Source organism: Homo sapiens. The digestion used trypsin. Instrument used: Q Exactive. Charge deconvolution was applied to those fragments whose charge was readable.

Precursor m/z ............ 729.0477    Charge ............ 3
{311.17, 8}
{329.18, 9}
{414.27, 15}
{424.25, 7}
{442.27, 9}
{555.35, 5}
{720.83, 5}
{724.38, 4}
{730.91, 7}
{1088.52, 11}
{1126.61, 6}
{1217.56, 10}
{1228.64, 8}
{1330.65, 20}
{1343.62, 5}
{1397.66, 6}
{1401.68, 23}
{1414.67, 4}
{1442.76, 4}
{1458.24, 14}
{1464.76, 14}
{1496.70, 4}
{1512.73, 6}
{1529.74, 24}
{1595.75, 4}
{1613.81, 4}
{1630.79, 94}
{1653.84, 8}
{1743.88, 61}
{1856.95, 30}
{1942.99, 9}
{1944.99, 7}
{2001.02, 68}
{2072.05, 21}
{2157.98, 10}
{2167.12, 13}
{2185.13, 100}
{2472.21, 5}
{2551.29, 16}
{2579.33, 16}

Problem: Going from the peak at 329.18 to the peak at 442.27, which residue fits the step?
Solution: Observed 113.09, residue mass 113.08, matched to leucine or isoleucine (L/I).

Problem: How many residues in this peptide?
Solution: Number of residues: 20.

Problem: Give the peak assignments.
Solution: 1088.52 = y9, 1217.56 = y10, 1330.65 = y11, 1401.68 = y12, 1529.74 = y13, 1630.79 = y14, 1743.88 = y15, 1856.95 = y16, 2001.02 = y18, 2072.05 = y19, 329.18 = b4, 442.27 = b5, 555.35 = b6, 1512.73 = y13-NH3, 311.17 = b4-H2O, 424.25 = b5-H2O, 414.27 = a5, 2185.13 = p

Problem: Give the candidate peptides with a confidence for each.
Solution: LAGSLLTQALESHAEGFRER (very high)

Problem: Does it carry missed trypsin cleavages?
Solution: missed=1; after R18.

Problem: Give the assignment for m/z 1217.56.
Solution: The peak at m/z 1217.56 is y10: the last 10 residues (ESHAEGFRER), charge 1+.

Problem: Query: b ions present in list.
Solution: b4, b5 and b6.

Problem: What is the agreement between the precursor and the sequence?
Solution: The theoretical value, m/z 729.0502, yields a relative error of -3.4 ppm.